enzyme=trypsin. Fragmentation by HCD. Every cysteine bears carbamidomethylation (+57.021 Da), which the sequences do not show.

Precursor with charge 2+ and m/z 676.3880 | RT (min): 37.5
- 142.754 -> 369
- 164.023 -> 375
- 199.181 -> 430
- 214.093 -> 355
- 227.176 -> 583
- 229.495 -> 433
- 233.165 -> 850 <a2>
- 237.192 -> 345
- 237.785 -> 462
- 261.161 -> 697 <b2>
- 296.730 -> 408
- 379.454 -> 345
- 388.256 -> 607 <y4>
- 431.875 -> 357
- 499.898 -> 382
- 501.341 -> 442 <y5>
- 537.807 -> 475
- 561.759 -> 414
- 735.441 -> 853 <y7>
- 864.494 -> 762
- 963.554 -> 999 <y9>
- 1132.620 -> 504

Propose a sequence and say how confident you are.
LFQVEYALGAIK
Conf.: almost certain

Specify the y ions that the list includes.
y4, y5, y7 and y9.